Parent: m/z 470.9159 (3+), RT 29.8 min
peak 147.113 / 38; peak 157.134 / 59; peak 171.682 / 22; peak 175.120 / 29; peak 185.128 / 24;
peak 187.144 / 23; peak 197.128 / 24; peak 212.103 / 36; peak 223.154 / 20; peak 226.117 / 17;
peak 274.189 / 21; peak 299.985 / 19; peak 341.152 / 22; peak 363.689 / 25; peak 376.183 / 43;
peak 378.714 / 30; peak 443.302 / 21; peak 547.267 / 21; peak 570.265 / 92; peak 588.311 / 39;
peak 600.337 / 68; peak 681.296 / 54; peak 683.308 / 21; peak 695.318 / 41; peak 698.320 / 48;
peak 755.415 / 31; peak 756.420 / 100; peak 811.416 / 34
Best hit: KGTAIELQGHNDK, 0.90
PTMs: none
Share of listed intensity explained: 39%
Cleavages seen: 5 of 12
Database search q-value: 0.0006
Source protein: WD repeat and FYVE domain-containing protein 2 (Wdfy2, Q8BUB4)
Location: 232-244
Organism: Mus musculus
Order not fixed by the main ion series: K1-E6, G9-H10, N11-D12
Interpreted peaks:
y1	147.113
y6-NH3++	341.152
y3	376.183
y5	570.265
b6	600.337
y6-NH3	681.296
y6	698.320
y7	811.416

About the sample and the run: Sample species: Mus musculus. The proteins underwent trypsin digestion. The instrument was Orbitrap Exploris 480, and the fragmentation method was HCD.